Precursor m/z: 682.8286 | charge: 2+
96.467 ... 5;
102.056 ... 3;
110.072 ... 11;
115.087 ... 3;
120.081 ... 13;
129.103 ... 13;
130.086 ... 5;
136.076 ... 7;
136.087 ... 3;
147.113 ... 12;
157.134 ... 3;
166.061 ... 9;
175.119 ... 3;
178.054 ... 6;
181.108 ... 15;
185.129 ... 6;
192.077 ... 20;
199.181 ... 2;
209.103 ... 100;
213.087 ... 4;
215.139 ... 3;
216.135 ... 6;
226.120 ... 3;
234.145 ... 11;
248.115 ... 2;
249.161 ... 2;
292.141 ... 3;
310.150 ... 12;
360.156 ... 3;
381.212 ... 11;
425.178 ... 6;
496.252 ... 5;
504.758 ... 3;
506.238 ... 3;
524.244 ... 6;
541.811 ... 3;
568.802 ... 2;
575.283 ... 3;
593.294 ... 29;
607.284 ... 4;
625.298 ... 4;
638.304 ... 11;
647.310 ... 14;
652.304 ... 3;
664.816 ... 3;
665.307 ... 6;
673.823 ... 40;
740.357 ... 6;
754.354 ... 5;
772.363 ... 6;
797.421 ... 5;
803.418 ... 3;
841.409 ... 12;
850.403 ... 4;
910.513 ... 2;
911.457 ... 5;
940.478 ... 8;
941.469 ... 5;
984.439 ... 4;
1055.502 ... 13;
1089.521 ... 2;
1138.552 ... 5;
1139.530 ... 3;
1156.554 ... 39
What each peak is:
  147.113 y1+
  234.145 y2+
  381.212 y3+
  593.294 y5+
  740.357 y6+
  841.409 y7+
  940.478 y8+
  1055.502 y9+
  1156.554 y10+
  647.310 y11++
  209.103 b2+
  310.150 b3+
  425.178 b4+
  524.244 b5+
  625.298 b6+
  772.363 b7+
  984.439 b9+
  129.103 y1-H2O+
  130.086 y1-NH3+
  216.135 y2-H2O+
  575.283 y5-H2O+
  1138.552 y10-H2O+
  1139.530 y10-NH3+
  638.304 y11-H2O++
  292.141 b3-H2O+
  506.238 b5-H2O+
  607.284 b6-H2O+
  754.354 b7-H2O+
  181.108 a2+
  496.252 a5+
  673.823 p-H2O++
  213.087 int(PD)
  360.156 int(FPD)
  110.072 imm. H
  120.081 imm. F
Leading candidate: AHTDVTFPDFSK
Reliability: 99%
Elemental formula: C62H89N15O20
Calculated monoisotopic mass: 1363.6408 Da
Error: +1.3 ppm
Bonds covered: 10 of 11
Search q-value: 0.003
Protein: Cytochrome b-c1 complex subunit Rieske, mitochondrial (WBGene00104131, A0A2A6BY17)
Residues whose order the peaks leave open: P8-D9

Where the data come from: The study covers Caenorhabditis briggsae and Pristionchus pacificus. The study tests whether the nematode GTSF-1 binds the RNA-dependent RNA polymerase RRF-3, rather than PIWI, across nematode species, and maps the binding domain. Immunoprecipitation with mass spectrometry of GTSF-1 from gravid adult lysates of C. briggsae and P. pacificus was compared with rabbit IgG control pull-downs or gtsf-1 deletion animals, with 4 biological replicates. Protease for the digest: trypsin. Instrument: Q Exactive Plus (fragmentation by HCD).